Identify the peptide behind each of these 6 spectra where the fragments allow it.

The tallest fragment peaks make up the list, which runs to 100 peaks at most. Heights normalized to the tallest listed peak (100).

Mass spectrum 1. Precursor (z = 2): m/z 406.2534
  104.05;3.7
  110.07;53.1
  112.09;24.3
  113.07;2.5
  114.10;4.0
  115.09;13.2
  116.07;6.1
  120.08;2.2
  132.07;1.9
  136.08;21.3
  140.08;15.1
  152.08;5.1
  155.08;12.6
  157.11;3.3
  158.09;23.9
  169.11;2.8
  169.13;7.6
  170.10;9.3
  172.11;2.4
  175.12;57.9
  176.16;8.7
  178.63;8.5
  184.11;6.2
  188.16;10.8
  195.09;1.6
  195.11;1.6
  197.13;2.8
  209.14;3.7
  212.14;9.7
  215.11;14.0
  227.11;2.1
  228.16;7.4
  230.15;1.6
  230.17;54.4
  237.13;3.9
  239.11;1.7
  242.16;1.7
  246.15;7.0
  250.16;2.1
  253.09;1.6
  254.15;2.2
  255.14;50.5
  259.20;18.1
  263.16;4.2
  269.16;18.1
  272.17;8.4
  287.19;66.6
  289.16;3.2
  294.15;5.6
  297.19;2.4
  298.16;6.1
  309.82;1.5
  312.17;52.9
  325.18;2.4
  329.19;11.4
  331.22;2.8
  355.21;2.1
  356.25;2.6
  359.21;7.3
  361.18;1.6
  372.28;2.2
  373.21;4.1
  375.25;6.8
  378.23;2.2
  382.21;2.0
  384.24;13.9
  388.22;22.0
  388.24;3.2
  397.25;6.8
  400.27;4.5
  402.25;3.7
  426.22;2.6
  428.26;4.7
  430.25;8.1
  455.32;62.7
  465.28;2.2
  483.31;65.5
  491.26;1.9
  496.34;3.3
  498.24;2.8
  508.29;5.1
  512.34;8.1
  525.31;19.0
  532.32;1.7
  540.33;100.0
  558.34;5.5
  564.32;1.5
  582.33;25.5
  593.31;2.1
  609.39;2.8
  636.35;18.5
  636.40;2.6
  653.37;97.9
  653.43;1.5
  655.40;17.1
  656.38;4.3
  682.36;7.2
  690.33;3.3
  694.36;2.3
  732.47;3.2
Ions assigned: no ion series assigned
Likeliest peptide: not identified

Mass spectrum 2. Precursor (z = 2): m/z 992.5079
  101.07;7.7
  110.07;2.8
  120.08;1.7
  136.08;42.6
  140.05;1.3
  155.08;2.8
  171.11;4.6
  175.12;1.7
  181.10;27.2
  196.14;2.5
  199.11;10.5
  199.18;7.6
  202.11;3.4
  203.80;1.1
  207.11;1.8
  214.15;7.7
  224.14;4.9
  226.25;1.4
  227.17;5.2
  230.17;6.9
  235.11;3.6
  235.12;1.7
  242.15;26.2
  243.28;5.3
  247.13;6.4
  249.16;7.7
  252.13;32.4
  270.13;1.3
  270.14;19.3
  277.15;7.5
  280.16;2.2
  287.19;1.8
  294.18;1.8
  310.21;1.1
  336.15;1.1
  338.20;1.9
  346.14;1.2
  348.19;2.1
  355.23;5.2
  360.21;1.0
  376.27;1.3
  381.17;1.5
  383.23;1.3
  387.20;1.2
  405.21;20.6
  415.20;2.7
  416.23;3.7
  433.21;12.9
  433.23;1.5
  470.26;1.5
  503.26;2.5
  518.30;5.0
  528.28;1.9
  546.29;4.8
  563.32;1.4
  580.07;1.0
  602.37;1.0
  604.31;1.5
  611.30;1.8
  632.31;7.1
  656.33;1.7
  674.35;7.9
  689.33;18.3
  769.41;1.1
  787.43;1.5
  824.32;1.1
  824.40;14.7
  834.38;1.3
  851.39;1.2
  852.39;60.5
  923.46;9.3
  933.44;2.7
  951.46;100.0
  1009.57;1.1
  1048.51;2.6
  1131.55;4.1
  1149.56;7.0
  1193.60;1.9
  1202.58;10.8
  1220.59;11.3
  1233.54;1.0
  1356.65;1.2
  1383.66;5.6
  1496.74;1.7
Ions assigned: y2 = 247.13, y3 = 360.21, b1 = 287.19, b2 = 416.23, b3 = 503.26, b4 = 632.31, b5 = 689.33, b6 = 852.39, b7 = 951.46, b8 = 1048.51, b9 = 1149.56, b10 = 1220.59, b11 = 1383.66, b12 = 1496.74, y4-H2O = 470.26, b6-H2O = 834.38, b7-H2O = 933.44, b9-H2O = 1131.55, b10-H2O = 1202.58, a4 = 604.31, a6 = 824.40, a7 = 923.46, internal PT-CO = 171.11, internal PT-H2O = 181.10, internal PT = 199.11, internal IL-CO = 199.18, internal AY-CO = 207.11, internal LQ-CO = 214.15, internal IL = 227.17, internal AY = 235.11, internal LQ = 242.15, internal YL-CO = 249.16, internal PTA-H2O = 252.13, internal PTA = 270.14, internal YL = 277.15, internal TAY = 336.15, internal AYL = 348.19, internal LQI = 355.23, internal YLQ = 405.21, internal PTAY = 433.21, internal YLQI = 518.30, internal PTAYL = 546.29, internal PTAYLQ = 674.35, immonium Q = 101.07, immonium Y = 136.08, whole tag = 230.17
Likeliest peptide: (+229.16)-GESEGYVPTAYLQILD
Estimated confidence: near certain
Matched intensity: 89%; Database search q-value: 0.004; Species: Nematostella vectensis; Residues the ladder does not order: L15-D16

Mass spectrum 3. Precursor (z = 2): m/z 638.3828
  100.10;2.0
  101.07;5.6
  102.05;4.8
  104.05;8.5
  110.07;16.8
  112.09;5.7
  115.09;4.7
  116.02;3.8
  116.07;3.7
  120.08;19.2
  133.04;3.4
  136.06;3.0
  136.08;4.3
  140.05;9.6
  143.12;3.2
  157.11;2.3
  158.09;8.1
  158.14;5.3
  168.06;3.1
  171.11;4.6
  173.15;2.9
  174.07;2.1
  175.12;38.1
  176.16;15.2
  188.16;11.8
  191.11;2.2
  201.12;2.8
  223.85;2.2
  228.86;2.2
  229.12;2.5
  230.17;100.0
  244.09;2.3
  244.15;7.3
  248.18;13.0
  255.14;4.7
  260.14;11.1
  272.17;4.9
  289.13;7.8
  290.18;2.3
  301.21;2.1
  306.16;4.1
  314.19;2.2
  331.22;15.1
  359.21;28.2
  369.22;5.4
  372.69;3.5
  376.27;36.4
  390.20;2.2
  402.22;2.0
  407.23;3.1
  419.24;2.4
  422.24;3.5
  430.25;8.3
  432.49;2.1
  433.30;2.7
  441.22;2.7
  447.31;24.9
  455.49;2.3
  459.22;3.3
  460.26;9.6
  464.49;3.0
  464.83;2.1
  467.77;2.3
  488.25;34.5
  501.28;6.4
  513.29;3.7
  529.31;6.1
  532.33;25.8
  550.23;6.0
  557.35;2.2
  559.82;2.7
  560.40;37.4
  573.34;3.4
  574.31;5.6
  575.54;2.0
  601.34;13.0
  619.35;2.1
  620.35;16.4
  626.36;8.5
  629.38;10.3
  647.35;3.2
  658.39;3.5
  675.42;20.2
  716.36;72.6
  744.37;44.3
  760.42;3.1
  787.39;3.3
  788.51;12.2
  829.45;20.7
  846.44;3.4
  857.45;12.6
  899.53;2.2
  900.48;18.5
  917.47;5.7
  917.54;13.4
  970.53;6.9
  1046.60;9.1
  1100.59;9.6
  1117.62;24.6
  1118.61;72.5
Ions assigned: y1 = 376.27, y2 = 447.31, y3 = 560.40, y4 = 675.42, y5 = 788.51, y6 = 917.54, b1 = 359.21, b2 = 488.25, b3 = 601.34, b4 = 716.36, b5 = 829.45, b6 = 900.48, y4-NH3 = 658.39, y6-H2O = 899.53, a1 = 331.22, a2 = 460.26, a3 = 573.34, p-H2O^2 = 629.38, immonium E = 102.05, whole tag = 230.17
Likeliest peptide: (+229.16)-EELDIAK(+229.16)
Estimated confidence: very likely
Matched intensity: 45%; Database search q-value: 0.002; Species: Nematostella vectensis; Residues the ladder does not order: none

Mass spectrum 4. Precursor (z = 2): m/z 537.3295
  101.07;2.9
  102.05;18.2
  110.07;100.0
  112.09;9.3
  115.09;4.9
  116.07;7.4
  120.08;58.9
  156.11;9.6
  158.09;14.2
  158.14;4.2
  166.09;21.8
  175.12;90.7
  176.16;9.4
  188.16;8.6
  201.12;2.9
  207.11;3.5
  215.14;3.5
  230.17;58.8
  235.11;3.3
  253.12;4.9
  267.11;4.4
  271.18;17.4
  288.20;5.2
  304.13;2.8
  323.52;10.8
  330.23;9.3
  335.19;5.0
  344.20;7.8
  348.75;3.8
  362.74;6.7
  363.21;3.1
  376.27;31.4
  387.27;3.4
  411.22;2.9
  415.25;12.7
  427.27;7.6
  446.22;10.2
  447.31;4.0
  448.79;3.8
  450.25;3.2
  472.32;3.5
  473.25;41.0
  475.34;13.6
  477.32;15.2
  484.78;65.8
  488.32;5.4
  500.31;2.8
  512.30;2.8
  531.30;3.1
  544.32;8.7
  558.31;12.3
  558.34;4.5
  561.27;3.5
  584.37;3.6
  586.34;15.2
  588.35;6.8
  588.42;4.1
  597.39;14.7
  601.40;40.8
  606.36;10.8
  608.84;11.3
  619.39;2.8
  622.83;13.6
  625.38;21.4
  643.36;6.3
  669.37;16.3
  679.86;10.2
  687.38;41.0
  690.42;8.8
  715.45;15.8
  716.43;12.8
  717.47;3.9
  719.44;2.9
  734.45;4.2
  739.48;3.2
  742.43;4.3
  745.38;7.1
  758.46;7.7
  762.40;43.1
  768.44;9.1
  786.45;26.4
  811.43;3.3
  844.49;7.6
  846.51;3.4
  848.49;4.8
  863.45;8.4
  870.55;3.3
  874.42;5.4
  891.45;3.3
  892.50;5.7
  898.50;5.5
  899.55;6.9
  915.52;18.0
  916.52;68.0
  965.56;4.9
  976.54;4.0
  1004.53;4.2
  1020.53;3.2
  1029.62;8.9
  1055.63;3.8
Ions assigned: y1 = 175.12, y2 = 288.20, y3 = 387.27, y4 = 488.32, y5 = 601.40, y6 = 716.43, b2 = 473.25, b3 = 586.34, b4 = 687.38, b5 = 786.45, y1-NH3 = 158.09, y2-NH3 = 271.18, y5-NH3 = 584.37, b4-H2O = 669.37, b5-H2O = 768.44, a1 = 330.23, a3 = 558.34, a5 = 758.46, immonium Q = 101.07, immonium R-NH3 = 112.09, whole tag = 230.17
Likeliest peptide: (+229.16)-QDITVLR
Estimated confidence: very likely
Matched intensity: 33%; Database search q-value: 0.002; Residues the ladder does not order: none

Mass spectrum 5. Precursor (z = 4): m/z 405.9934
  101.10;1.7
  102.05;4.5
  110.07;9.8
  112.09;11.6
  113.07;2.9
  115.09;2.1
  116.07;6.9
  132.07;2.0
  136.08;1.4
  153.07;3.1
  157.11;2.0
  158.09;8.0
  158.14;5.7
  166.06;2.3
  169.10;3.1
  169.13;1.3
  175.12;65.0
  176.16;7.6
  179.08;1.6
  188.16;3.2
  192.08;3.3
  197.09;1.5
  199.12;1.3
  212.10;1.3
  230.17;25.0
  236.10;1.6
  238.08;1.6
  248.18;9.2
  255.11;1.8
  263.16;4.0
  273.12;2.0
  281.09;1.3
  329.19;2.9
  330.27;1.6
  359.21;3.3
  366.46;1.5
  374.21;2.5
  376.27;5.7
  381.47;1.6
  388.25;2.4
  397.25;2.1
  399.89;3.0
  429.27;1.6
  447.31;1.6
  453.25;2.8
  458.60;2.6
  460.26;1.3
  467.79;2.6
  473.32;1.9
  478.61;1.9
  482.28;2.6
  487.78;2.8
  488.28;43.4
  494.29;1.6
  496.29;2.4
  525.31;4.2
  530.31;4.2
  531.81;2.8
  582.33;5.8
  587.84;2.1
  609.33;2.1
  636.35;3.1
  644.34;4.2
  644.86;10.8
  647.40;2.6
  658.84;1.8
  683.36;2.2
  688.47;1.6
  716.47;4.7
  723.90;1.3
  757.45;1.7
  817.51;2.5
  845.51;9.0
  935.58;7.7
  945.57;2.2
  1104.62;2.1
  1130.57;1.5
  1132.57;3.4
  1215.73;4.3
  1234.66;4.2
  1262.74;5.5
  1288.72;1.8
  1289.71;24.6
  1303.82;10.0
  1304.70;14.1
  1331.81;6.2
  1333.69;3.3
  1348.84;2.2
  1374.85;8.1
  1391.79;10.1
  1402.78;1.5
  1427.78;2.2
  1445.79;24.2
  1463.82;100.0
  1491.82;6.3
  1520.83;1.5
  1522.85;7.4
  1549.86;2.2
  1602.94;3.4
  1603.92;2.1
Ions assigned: y1 = 175.12, y3 = 647.40, y5^2 = 453.25, y6 = 1262.74, b1 = 359.21, b2 = 716.47, b3 = 845.51, b4^2 = 487.78, b5 = 1331.81, y1-H2O = 157.11, y1-NH3 = 158.09, y2-NH3 = 273.12, a2 = 688.47, a3 = 817.51, a5 = 1303.82, immonium E = 102.05, immonium R-NH3 = 112.09, whole tag = 230.17
Likeliest peptide: (+229.16)-EK(+229.16)EEK(+229.16)DR
Estimated confidence: very likely
Matched intensity: 27%; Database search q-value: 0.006; Species: Nematostella vectensis; Residues the ladder does not order: none

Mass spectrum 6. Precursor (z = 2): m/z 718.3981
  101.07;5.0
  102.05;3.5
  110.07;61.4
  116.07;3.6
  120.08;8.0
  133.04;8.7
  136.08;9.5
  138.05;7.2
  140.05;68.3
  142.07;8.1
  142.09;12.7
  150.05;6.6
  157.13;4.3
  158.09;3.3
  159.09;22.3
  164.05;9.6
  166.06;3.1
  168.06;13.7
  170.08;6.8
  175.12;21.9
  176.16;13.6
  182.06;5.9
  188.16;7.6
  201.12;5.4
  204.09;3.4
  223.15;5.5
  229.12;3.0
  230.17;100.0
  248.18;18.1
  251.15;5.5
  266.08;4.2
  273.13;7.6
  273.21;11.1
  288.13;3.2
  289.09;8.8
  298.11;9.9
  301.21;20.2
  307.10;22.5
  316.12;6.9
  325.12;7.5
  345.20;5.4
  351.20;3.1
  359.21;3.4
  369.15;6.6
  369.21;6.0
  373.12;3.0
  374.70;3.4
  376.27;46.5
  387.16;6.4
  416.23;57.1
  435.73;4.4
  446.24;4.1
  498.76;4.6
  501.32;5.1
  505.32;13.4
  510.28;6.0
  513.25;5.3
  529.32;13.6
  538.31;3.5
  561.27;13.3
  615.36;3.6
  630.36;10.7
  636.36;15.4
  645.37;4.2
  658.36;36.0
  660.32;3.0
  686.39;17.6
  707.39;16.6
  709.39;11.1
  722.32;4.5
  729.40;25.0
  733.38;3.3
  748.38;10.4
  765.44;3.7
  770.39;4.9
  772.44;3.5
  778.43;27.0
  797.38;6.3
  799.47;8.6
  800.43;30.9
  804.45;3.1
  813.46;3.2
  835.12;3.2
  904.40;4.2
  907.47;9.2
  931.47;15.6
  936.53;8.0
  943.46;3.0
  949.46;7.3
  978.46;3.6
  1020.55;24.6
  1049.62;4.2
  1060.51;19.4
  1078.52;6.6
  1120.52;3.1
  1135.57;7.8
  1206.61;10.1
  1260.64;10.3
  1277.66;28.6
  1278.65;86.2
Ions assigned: y1 = 376.27, y2 = 505.32, y4 = 778.43, y5 = 907.47, y6 = 1020.55, b1 = 359.21, b2 = 416.23, b3 = 529.32, b4 = 658.36, b6 = 931.47, b7 = 1060.51, a3 = 501.32, a4 = 630.36, p-H2O^2 = 709.39, immonium E = 102.05, immonium C(cam) = 133.04, whole tag = 230.17
Likeliest peptide: (+229.16)-EGIEC(+57.02)LEK(+229.16)
Estimated confidence: likely

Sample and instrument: Material from Nematostella vectensis was analysed. The peptides come from proteins digested with trypsin. MS used: Q Exactive.